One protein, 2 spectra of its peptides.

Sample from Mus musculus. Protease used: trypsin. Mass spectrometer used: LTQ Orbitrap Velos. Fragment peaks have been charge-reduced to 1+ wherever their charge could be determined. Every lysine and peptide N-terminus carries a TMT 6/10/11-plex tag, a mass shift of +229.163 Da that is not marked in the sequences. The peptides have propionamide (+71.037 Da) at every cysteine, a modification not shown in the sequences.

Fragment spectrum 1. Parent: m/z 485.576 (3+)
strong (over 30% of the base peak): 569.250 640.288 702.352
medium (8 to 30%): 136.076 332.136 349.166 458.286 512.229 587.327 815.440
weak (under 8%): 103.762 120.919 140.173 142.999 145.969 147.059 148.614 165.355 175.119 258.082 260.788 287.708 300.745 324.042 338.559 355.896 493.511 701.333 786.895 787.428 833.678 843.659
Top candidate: LDEDLAGYCR
Match confidence: very strong
Competing matches: -
Explained peaks: 175.119 = y1, 349.166 = y2, 512.229 = y3, 569.250 = y4, 640.288 = y5, 458.286 = b2, 587.327 = b3, 702.352 = b4, 815.440 = b5, 332.136 = y2-NH3, 136.076 = imm. Y

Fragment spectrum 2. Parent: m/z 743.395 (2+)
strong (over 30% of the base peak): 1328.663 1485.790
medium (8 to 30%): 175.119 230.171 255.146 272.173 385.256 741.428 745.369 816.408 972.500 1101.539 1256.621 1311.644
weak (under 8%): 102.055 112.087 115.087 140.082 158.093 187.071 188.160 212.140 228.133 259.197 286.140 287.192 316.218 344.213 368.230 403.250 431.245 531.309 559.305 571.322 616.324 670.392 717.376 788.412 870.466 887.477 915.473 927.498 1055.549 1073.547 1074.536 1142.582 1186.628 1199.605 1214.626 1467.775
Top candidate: GGSQGEAVGELPR
Match confidence: very strong
Competing matches: -
Explained peaks: 175.119 = y1, 272.173 = y2, 385.256 = y3, 571.322 = y5, 670.392 = y6, 741.428 = y7, 870.466 = y8, 927.498 = y9, 1055.549 = y10, 1142.582 = y11, 1199.605 = y12, 287.192 = b1, 344.213 = b2, 431.245 = b3, 559.305 = b4, 616.324 = b5, 745.369 = b6, 816.408 = b7, 915.473 = b8, 972.500 = b9, 1101.539 = b10, 1214.626 = b11, 158.093 = y1-NH3, 255.146 = y2-NH3, 368.230 = y3-NH3, 259.197 = a1, 316.218 = a2, 403.250 = a3, 531.309 = a4, 717.376 = a6, 788.412 = a7, 887.477 = a8, 1073.547 = a10, 1186.628 = a11, 1485.790 = parent, 187.071 = internal-GE, 228.133 = internal-AVG, 286.140 = internal-VGE, 102.055 = imm. E, 112.087 = imm. R-NH3, 230.171 = whole tag

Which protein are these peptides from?
2',3'-cyclic-nucleotide 3'-phosphodiesterase (Cnp, P16330).

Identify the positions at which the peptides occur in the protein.
LDEDLAGYCR (103-112), GGSQGEAVGELPR (356-368).

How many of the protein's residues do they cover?
23/420 residues (5%).